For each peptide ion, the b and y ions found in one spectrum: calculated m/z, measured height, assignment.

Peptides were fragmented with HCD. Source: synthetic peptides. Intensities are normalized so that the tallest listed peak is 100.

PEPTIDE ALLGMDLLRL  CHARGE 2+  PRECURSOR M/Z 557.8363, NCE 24
1043.628 <1%> y9
983.571 <1%> b9
930.544 <73%> y8
827.470 <2%> b8
817.460 <100%> y7
760.439 <19%> y6
714.385 <3%> b7
629.398 <26%> y5
601.301 <2%> b6
522.318 <5%> y9++
514.371 <7%> y4
492.289 <11%> b9++
486.274 <4%> b5
465.776 <56%> y8++
409.234 <1%> y7++
401.287 <7%> y3
380.723 <4%> y6++
355.234 <7%> b4
298.213 <17%> b3
288.203 <8%> y2
185.128 <50%> b2
132.102 <1%> y1

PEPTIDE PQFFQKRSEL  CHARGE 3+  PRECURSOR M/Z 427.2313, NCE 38
907.500 <47%> y7
776.409 <14%> b6
760.431 <54%> y6
632.373 <58%> y5
527.788 <7%> y8++
520.255 <10%> b4
504.278 <35%> y4
373.187 <47%> b3
226.119 <100%> b2
132.102 <60%> y1

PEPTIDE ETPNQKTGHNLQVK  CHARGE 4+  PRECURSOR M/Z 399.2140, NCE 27
1024.590 <1%> y9
896.495 <3%> y8
795.447 <2%> y7
738.426 <1%> y6
633.849 <19%> y11++
601.367 <7%> y5
576.828 <7%> y10++
512.799 <7%> y9++
488.935 <3%> y13+++
487.324 <4%> y4
455.253 <100%> y12+++
448.751 <8%> y8++
422.902 <11%> y11+++
398.227 <3%> y7++
374.240 <3%> y3
369.716 <4%> y6++
301.187 <1%> y5++
299.503 <1%> y8+++
246.181 <4%> y2
244.166 <1%> y4++
231.098 <1%> b2
147.113 <6%> y1

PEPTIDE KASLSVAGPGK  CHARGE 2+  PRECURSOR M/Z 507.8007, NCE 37
886.499 <65%> y10
815.462 <80%> y9
728.430 <25%> y8
615.346 <48%> y7
528.314 <28%> y6
429.246 <75%> y5
358.208 <100%> y4
301.187 <84%> y3
287.171 <8%> b3
204.134 <22%> y2
200.139 <34%> b2
147.113 <74%> y1

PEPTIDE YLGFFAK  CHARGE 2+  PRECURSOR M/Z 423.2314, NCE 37
682.392 <16%> y6
569.308 <49%> y5
512.287 <13%> y4
365.218 <60%> y3
277.155 <5%> b2
218.150 <100%> y2
147.113 <71%> y1

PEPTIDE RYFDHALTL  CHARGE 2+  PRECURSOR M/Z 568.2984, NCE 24
1004.495 <1%> b8
979.488 <1%> y8
903.447 <21%> b7
790.363 <18%> b6
719.326 <12%> b5
669.357 <1%> y6
582.267 <7%> b4
554.330 <3%> y5
502.751 <86%> b8++
467.240 <1%> b3
452.227 <100%> b7++
417.271 <2%> y4
395.685 <79%> b6++
360.167 <17%> b5++
346.234 <5%> y3
320.172 <1%> b2
233.150 <23%> y2
132.102 <1%> y1

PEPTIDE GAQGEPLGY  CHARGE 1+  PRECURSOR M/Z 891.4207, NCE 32
763.362 <1%> y7
710.347 <3%> b8
653.325 <5%> b7
635.304 <2%> y6
578.282 <1%> y5
540.241 <2%> b6
449.239 <100%> y4
443.188 <7%> b5
352.187 <11%> y3
314.146 <7%> b4
257.124 <6%> b3
239.103 <5%> y2
182.081 <3%> y1
129.066 <3%> b2

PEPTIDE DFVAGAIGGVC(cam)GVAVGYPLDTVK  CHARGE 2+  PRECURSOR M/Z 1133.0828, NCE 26
1704.899 <22%> y17
1591.815 <100%> y16
1534.793 <35%> y15
1477.772 <7%> y14
1378.703 <49%> y13
1218.673 <26%> y12
1203.583 <8%> b13
1104.514 <5%> b12
1062.583 <46%> y10
1047.493 <9%> b11
991.546 <23%> y9
952.501 <6%> y20++
892.477 <83%> y8
887.462 <16%> b10
835.456 <9%> y7
788.394 <5%> b9
731.372 <5%> b8
674.351 <30%> b7
672.393 <81%> y6
561.267 <55%> b6
490.230 <7%> b5
433.208 <7%> b4
362.171 <15%> b3
263.103 <16%> b2
147.113 <4%> y1